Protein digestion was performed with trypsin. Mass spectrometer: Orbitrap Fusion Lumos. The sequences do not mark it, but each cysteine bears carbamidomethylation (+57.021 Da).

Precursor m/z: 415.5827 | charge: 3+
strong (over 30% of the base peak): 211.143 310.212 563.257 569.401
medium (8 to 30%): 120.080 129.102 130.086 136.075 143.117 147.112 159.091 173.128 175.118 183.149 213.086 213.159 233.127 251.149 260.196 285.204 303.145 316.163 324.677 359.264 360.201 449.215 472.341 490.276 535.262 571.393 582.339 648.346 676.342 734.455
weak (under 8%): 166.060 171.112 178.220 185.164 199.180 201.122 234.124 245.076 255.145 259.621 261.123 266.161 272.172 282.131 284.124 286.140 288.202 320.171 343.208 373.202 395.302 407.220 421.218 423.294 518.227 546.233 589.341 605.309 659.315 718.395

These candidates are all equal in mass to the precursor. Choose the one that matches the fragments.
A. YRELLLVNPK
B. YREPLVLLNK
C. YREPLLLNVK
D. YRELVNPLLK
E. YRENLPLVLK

Answer: E (YRENLPLVLK). Per candidate, the matched b and y ions number 3 for A, 3 for B, 3 for C, 4 for D and 10 for E.

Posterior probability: 0.99
Annotation: 129.102 (y1-18) | 130.086 (y1-17) | 136.075 (imm. Y) | 147.112 (y1) | 260.196 (y2) | 282.131 (b4^2) | 285.204 (y5^2) | 303.145 (b2-17) | 310.212 (int. PLV) | 320.171 (b2) | 359.264 (y3) | 421.218 (a3) | 423.294 (int. LPLV) | 449.215 (b3) | 535.262 (a4) | 546.233 (b4-17) | 563.257 (b4) | 569.401 (y5) | 648.346 (a5) | 659.315 (b5-17) | 676.342 (b5)